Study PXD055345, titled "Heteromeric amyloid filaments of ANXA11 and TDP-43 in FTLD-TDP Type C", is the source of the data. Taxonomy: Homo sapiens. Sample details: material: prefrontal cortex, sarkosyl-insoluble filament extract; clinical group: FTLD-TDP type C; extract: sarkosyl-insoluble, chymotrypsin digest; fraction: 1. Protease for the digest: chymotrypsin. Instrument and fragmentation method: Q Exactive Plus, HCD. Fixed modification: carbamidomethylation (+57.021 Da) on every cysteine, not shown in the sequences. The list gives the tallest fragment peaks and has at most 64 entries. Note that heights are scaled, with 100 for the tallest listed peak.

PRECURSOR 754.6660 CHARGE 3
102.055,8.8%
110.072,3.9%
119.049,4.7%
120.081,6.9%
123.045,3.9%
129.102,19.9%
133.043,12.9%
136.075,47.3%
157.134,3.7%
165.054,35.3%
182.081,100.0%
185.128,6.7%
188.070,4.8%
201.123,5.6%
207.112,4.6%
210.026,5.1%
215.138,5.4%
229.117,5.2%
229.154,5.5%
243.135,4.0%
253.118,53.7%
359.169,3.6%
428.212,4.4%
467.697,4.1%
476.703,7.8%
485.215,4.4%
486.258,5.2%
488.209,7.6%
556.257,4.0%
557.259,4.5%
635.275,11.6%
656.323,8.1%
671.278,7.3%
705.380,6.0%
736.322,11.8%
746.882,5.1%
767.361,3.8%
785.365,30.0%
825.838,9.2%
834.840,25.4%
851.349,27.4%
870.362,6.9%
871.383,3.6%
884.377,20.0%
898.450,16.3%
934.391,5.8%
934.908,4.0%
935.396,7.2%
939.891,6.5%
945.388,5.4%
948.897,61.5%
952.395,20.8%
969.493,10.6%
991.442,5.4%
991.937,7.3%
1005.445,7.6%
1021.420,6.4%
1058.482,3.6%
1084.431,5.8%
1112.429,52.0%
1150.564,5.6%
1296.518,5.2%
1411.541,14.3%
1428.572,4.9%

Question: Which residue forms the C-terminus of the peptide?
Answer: Tyrosine, symbol Y.

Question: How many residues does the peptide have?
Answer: Peptide length = 19 residues.

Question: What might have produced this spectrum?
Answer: SRDEFTN[+0.9840]TCPSDKEVEIAY [confident]

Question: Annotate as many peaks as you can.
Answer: y1 at 182.081, y2 at 253.118, y10 at 1150.564, b3 at 359.169, b4 at 488.209, b5 at 635.275, b6 at 736.322, b7 at 851.349, b8 at 952.395, b8²⁺ at 476.703, b9 at 1112.429, b11 at 1296.518, b12 at 1411.541, b14²⁺ at 834.840, b15²⁺ at 884.377, b16²⁺ at 948.897, b17²⁺ at 1005.445, b8-H2O at 934.391, b8-H2O²⁺ at 467.697, b14-H2O²⁺ at 825.838, b16-H2O²⁺ at 939.891, a9 at 1084.431, IA-CO internal at 157.134, IA internal at 185.128, EV-CO internal at 201.123, EI-CO internal at 215.138, EV internal at 229.117, EI internal at 243.135, PSDK internal at 428.212, KEVE internal at 486.258, PSDKE internal at 557.259, PSDKEV internal at 656.323, immonium E at 102.055, immonium F at 120.081, immonium C(cam) at 133.043, immonium Y at 136.075